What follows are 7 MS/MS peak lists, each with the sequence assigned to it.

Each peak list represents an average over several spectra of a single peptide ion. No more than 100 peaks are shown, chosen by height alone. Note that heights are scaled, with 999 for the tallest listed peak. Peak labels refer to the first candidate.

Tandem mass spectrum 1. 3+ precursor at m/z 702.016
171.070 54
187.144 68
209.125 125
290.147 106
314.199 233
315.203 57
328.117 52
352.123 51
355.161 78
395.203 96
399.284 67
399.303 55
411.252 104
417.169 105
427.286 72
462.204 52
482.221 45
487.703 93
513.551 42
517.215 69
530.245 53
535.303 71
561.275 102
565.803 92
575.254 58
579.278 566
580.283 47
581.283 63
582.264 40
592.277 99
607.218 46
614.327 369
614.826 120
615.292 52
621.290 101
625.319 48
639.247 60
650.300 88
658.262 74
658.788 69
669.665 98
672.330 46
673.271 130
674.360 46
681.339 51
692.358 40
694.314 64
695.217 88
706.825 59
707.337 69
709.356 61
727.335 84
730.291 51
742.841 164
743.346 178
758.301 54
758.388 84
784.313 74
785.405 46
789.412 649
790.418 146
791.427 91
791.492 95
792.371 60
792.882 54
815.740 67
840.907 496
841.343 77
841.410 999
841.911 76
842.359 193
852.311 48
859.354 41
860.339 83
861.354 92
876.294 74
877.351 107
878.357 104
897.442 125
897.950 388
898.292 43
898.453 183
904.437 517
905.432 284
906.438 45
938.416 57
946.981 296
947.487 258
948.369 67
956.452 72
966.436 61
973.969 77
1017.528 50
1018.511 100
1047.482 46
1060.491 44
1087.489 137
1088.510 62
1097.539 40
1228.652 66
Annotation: y3 +YGR (395.20), y4 +S (482.22), y5 +P (579.28), y5^2+ (290.15), y6 +L (692.36), y7 +P (789.41), y8 +D (904.44), y9 +I (1017.53), y10^2+ +L (565.80), y11^2+ +P (614.33), b5 (517.22), b8 +SSW (877.35), b10 +PL (1087.49), y5-18 (561.28), y6-18 (674.36), y14-18^2+ (785.41), b7-18 (673.27), b8-18 (859.35), b8-17 (860.34), y5 isotope (580.28), y11^2+ isotope (614.83), y7 isotope (790.42), y7 2nd isotope (791.43), b8-17 isotope (861.35), b8 isotope (878.36), y8 isotope (905.43), y8 2nd isotope (906.44), b10 isotope (1088.51)
Possible sequences:
* ATQDTSSWPLIDPLPSYGR, high
Bonds covered: 10 of 18

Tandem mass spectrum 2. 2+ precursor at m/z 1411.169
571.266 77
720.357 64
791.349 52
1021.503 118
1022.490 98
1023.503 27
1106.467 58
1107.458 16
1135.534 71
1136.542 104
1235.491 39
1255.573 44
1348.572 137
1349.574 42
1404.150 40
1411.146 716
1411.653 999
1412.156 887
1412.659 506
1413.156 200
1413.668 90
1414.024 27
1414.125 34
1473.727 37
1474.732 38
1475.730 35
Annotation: y6 (720.36), y9 +PGF (1021.50), y10 +N (1135.53), y13 +PQI (1473.73), b5 (571.27), b7 +YG (791.35), b10 +GEE (1106.47), b11 +E (1235.49), b12 +L (1348.57), precursor^2+ (1411.15), y9 isotope (1022.49), y9 2nd isotope (1023.50), b10 isotope (1107.46), b12 isotope (1349.57), precursor^2+ isotope (1411.65), precursor^2+ 2nd isotope (1412.16), precursor^2+ 3rd isotope (1412.66), y13 isotope (1474.73), y13 2nd isotope (1475.73)
Possible sequences:
* ALEEQYGGEEELPQINPGFNNTPFK, fairly high
Bonds covered: 8 of 24

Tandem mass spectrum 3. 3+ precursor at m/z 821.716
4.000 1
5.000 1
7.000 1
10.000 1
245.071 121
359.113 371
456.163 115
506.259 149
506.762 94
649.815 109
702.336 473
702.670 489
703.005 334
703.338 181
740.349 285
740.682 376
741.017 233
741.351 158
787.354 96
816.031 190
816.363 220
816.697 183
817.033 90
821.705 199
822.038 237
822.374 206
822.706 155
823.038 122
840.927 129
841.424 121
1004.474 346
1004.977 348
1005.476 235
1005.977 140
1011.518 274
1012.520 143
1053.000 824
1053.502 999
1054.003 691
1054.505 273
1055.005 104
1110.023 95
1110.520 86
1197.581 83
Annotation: y9 (1011.52), y9^2+ (506.26), y11 +GE (1197.58), y12^2+ +T (649.82), y16^2+ (840.93), y19^2+ +PDD (1004.47), y20^2+ +P (1053.00), y20^3+ (702.34), y21^2+ +N (1110.02), y21^3+ (740.35), b2 +DE (245.07), b3 +N (359.11), b4 +P (456.16), precursor-17^3+ (816.03), precursor^3+ (821.71), y9^2+ isotope (506.76), y20^3+ isotope (702.67), y20^3+ 2nd isotope (703.01), y20^3+ 3rd isotope (703.34), y21^3+ isotope (740.68), y21^3+ 2nd isotope (741.02), y21^3+ 3rd isotope (741.35), precursor-17^3+ isotope (816.36), precursor-17^3+ 2nd isotope (816.70), precursor-17^3+ 3rd isotope (817.03), precursor^3+ isotope (822.04), precursor^3+ 2nd isotope (822.37), precursor^3+ 3rd isotope (822.71), y16^2+ isotope (841.42), y19^2+ isotope (1004.98), y19^2+ 2nd isotope (1005.48), y19^2+ 3rd isotope (1005.98), y9 isotope (1012.52), y20^2+ isotope (1053.50), y20^2+ 2nd isotope (1054.00), y20^2+ 3rd isotope (1054.51), y21^2+ isotope (1110.52)
Possible sequences:
* DENPPDDPATITGEPDSIAMLHK, fairly high
Bonds covered: 7 of 22

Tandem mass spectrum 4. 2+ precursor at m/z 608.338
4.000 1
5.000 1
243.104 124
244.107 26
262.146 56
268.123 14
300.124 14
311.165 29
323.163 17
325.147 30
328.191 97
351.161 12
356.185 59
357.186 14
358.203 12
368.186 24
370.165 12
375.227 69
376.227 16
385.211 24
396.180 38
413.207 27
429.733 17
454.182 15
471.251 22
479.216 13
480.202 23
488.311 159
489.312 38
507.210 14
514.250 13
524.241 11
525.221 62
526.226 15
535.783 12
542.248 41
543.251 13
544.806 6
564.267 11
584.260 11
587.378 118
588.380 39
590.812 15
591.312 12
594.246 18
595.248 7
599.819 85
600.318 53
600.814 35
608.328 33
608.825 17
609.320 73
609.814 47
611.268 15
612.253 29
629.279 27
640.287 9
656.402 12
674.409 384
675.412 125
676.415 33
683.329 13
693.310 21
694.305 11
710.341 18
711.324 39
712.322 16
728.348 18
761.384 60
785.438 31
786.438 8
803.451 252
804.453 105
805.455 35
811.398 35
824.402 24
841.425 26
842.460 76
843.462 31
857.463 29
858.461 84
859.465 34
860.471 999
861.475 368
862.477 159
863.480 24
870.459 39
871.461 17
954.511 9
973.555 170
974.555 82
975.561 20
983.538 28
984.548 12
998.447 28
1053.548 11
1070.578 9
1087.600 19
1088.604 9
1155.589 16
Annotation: y2 +SR (262.15), y3 +I (375.23), y4 +I (488.31), y5 +V (587.38), y6 +S (674.41), y7 +E (803.45), y8 +G (860.47), y9 +L (973.56), y10 +N (1087.60), b3 +AGN (243.10), b4 +L (356.19), b5 +G (413.21), b6 +E (542.25), b7 +S (629.28), b8 +V (728.35), b9 +I (841.43), b10 +I (954.51), y3-17 (358.20), y6-18 (656.40), y7-18 (785.44), y8-18 (842.46), y10-17 (1070.58), y10-17^2+ (535.78), b5-17 (396.18), b6-18 (524.24), b6-17 (525.22), b7-18 (611.27), b7-17 (612.25), b8-18 (710.34), b8-17 (711.32), b9-17 (824.40), a4 (328.19), a5 (385.21), a6 (514.25), precursor-17^2+ (599.82), precursor^2+ (608.33), b3 isotope (244.11), b4 isotope (357.19), y3 isotope (376.23), y4 isotope (489.31), b6-17 isotope (526.23), b6 isotope (543.25), y5 isotope (588.38), precursor-17^2+ isotope (600.32), precursor-17^2+ 2nd isotope (600.81), precursor^2+ isotope (608.83), y6 isotope (675.41), y6 2nd isotope (676.42), b8-17 isotope (712.32), y7-18 isotope (786.44), y7 isotope (804.45), y7 2nd isotope (805.46), y8-18 isotope (843.46), y8 isotope (861.48), y8 2nd isotope (862.48), y8 3rd isotope (863.48), y9 isotope (974.56), y9 2nd isotope (975.56), y10 isotope (1088.60)
Possible sequences:
* AGNLGESVIISR, high
Bonds covered: 9 of 11

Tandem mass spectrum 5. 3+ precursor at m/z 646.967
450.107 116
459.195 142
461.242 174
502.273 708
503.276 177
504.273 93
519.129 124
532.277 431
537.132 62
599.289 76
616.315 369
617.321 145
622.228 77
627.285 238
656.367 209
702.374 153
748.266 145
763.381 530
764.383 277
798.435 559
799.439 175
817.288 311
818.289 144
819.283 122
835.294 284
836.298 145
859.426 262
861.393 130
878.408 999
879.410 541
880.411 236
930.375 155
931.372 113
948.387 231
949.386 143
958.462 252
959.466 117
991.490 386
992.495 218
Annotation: y4 (502.27), y5 +N (616.32), y6 +F (763.38), y7 +D (878.41), y8 +I (991.49), b4 (459.20), b6 +C[Carbamidomethyl]E (748.27), b7 +S (835.29), y5-17 (599.29), b7-18 (817.29), b8-18 (930.38), int. C[Carbamidomethyl]C[Carbamidomethyl]E (450.11), int. C[Carbamidomethyl]C[Carbamidomethyl]ES (537.13), y4 isotope (503.28), y4 2nd isotope (504.27), y5 isotope (617.32), y6 isotope (764.38), b7-18 isotope (818.29), b7-18 2nd isotope (819.28), b7 isotope (836.30), y7 isotope (879.41), y7 2nd isotope (880.41), b8-18 isotope (931.37), y8 isotope (992.50)
Possible sequences:
* AQVC[Carbamidomethyl]C[Carbamidomethyl]ESLIDFNPMVR, high
Bonds covered: 8 of 15

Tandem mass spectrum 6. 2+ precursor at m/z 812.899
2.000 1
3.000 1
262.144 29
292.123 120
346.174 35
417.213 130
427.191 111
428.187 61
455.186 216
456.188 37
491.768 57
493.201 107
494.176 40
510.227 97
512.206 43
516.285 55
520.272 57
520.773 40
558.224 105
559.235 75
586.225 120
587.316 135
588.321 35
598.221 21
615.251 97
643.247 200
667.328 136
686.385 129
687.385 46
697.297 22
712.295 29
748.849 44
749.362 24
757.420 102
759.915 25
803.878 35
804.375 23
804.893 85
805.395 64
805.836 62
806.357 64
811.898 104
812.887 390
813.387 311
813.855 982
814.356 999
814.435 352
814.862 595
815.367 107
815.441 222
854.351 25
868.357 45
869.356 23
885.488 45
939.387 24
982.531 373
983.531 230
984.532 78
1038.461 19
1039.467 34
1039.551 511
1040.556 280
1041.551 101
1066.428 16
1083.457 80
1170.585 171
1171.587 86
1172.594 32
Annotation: y4 (346.17), y5 +A (417.21), y6 +V (516.29), y7 +A (587.32), y8 +V (686.39), y9 +A (757.42), y11 +AG (885.49), y12 +P (982.53), y12^2+ (491.77), y13 +G (1039.55), y13^2+ (520.27), y14 +M (1170.59), y15^2+ +Y (667.33), y16^2+ +Y (748.85), b3 +AGY (292.12), b4 +Y (455.19), b5 +M (586.23), b6 +G (643.25), b9 +PAG (868.36), b10 +A (939.39), b11 +V (1038.46), a4 (427.19), a5 (558.22), a6 (615.25), precursor-18^2+ (803.88), precursor^2+ (812.89), a4 isotope (428.19), b4 isotope (456.19), y13^2+ isotope (520.77), a5 isotope (559.24), y7 isotope (588.32), y8 isotope (687.39), y16^2+ isotope (749.36), precursor-18^2+ isotope (804.38), precursor^2+ isotope (813.39), b9 isotope (869.36), y12 isotope (983.53), y12 2nd isotope (984.53), y13 isotope (1040.56), y13 2nd isotope (1041.55), y14 isotope (1171.59), y14 2nd isotope (1172.59)
Possible sequences:
* AGYYMGPAGAVAVAGGGR, high
Bonds covered: 12 of 17

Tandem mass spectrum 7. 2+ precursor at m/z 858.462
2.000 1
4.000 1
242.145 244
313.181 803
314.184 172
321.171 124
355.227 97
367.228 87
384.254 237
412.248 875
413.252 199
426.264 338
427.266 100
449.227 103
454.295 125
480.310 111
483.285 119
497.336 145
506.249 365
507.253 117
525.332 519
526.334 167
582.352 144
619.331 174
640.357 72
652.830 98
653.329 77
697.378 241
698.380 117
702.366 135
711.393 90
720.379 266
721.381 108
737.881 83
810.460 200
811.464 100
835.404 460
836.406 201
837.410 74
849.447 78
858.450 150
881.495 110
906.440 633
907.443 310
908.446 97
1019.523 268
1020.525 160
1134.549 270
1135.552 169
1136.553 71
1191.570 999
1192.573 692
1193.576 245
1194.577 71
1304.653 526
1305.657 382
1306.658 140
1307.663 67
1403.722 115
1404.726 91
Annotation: y3 +SSK (321.17), y4 +Q (449.23), y5 +G (506.25), y6 +L (619.33), y7 +T (720.38), y8 +D (835.40), y9 +A (906.44), y10 +L (1019.52), y11 +D (1134.55), y12 +G (1191.57), y13 +L (1304.65), y13^2+ (652.83), y14 +V (1403.72), y14^2+ (702.37), y15^2+ +A (737.88), b3 +AAV (242.15), b4 +A (313.18), b5 +V (412.25), b6 +L (525.33), b7 +G (582.35), b8 +D (697.38), b9 +L (810.46), b10 +A (881.50), a5 (384.25), a6 (497.34), precursor-18^2+ (849.45), precursor^2+ (858.45), b4 isotope (314.18), b5 isotope (413.25), y5 isotope (507.25), b6 isotope (526.33), y13^2+ isotope (653.33), b8 isotope (698.38), y7 isotope (721.38), b9 isotope (811.46), y8 isotope (836.41), y8 2nd isotope (837.41), y9 isotope (907.44), y9 2nd isotope (908.45), y10 isotope (1020.53), y11 isotope (1135.55), y11 2nd isotope (1136.55), y12 isotope (1192.57), y12 2nd isotope (1193.58), y12 3rd isotope (1194.58), y13 isotope (1305.66), y13 2nd isotope (1306.66), y13 3rd isotope (1307.66), y14 isotope (1404.73)
Possible sequences:
* AAVAVLGDLADTLGQSSK, high
Bonds covered: 13 of 17

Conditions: organism=Zea mays. Fragmentation by CID.